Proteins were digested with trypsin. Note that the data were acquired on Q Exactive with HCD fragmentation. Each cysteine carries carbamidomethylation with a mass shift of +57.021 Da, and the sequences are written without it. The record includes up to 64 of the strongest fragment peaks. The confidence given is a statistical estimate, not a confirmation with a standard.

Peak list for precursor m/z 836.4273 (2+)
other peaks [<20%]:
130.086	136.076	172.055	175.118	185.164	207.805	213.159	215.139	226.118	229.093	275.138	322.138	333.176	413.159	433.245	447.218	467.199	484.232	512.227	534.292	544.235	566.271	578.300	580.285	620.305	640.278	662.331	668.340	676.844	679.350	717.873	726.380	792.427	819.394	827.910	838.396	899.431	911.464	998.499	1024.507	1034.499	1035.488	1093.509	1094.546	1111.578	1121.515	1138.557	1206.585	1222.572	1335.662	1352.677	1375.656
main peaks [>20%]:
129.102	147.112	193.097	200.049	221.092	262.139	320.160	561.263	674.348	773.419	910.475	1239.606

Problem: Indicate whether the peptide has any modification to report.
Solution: Nope.

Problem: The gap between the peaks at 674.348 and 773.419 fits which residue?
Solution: The gap amounts to 99.071; the matching residue is valine (V) at residue mass 99.068.

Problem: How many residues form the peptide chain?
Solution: It contains 15 residues.

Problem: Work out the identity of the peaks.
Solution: 147.112 y1 | 262.139 y2 | 333.176 y3 | 447.218 y4 | 561.263 y5 | 674.348 y6 | 773.419 y7 | 910.475 y8 | 1024.507 y9 | 1138.557 y10 | 1239.606 y11 | 620.305 y11++ | 1352.677 y12 | 676.844 y12++ | 726.380 y13++ | 221.092 b2 | 320.160 b3 | 433.245 b4 | 534.292 b5 | 899.431 b8 | 998.499 b9 | 1111.578 b10 | 129.102 y1-H2O | 130.086 y1-NH3 | 544.235 y5-NH3 | 1121.515 y10-NH3 | 1222.572 y11-NH3 | 1335.662 y12-NH3 | 668.340 y12-NH3++ | 717.873 y13-NH3++ | 1094.546 b10-NH3 | 193.097 a2 | 827.910 precursor-NH3++ | 185.164 VL-CO internal | 213.159 VL internal | 215.139 LT internal | 229.093 NN internal | 467.199 TNNH internal | 136.076 immonium Y

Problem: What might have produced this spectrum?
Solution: GYVLTNNHVINNADK
ID confidence: 99%

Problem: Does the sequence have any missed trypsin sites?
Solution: The peptide contains none.

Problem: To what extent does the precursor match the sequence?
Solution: The m/z should be 836.4261 in theory, so the error is +1.4 ppm.

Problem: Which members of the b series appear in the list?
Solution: b2, b3, b4, b5, b8, b9 and b10.

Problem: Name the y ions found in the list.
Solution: y1, y2, y3, y4, y5, y6, y7, y8, y9, y10, y11, y12 and y13.